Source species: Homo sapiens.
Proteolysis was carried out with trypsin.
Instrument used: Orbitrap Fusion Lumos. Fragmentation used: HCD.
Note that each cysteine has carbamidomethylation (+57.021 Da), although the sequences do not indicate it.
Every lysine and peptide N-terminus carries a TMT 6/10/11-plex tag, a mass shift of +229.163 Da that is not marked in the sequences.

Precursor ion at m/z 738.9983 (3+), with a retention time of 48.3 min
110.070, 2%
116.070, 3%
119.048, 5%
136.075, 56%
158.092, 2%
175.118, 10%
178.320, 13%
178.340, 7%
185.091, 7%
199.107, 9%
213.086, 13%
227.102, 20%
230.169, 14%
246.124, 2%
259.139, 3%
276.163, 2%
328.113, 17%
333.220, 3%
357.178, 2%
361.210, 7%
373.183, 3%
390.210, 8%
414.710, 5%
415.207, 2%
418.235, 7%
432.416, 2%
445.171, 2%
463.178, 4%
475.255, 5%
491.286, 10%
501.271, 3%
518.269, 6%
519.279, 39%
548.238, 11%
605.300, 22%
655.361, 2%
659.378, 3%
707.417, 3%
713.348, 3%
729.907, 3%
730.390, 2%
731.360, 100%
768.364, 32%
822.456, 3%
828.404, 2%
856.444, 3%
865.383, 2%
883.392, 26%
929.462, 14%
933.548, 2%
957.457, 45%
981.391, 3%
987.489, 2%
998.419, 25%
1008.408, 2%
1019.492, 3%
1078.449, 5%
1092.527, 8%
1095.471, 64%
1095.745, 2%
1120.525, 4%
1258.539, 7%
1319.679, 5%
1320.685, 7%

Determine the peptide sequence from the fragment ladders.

The precursor, m/z 738.9983 with charge state 3+, has neutral mass 2213.973 Da.

y series (read from the C-terminus; start 19.018, water plus a proton):
y1 175.118: +156.100 = R
y2 276.163: +101.045 = T
y ion 390.210: +114.047 = tentatively N, or G + G
y ion 518.269: +128.059 = Q
y ion 605.300: +87.031 = S
y ion 768.364: +163.064 = Y
y ion 883.392: +115.028 = D
y ion 998.419: +115.027 = D
y ion 1095.471: +97.052 = P
y ion 1258.539: +163.068 = Y
Remainder from the last y ion to MH+: 956.44 = an unread stretch

From a start of one proton (1.007), the b ions read from the N-terminal end:
b1 361.210: +360.203 = M with the terminal +229.16
b2 418.235: +57.025 = G
b3 519.279: +101.044 = T
b5 731.360: +212.081 = a gap, perhaps D + P
b6 828.404: +97.044 = P
b7 957.457: +129.053 = E
b8 1120.525: +163.068 = Y

Combined: MGT{212.081}PEYPDDYSQ{114.047}TR. These steps give only the mass of each gap.

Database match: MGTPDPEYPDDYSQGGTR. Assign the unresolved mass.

212.081: PD, 212.080 by calculation
114.047: GG, 114.043 by calculation
The peptide's calculated mass is 2213.974 Da.

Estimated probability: 0.99
Marked peaks: y1 = 175.118; y2 = 276.163; y4 = 390.210; y5 = 518.269; y6 = 605.300; y7 = 768.364; y8 = 883.392; y9 = 998.419; y10 = 1095.471; y10++ = 548.238; y11 = 1258.539; b1 = 361.210; b2 = 418.235; b3 = 519.279; b5 = 731.360; b6 = 828.404; b7 = 957.457; b8 = 1120.525; y1-NH3 = 158.092; y2-NH3 = 259.139; y4-NH3 = 373.183; y8-H2O = 865.383; y9-NH3 = 981.391; y10-NH3 = 1078.449; b3-H2O = 501.271; b5-H2O = 713.348; a1 = 333.220; a3 = 491.286; a7 = 929.462; a8 = 1092.527; internal PD-CO = 185.091; internal TP = 199.107; internal PD = 213.086; internal PE = 227.102; internal PDD = 328.113; immonium Y = 136.075; whole tag = 230.169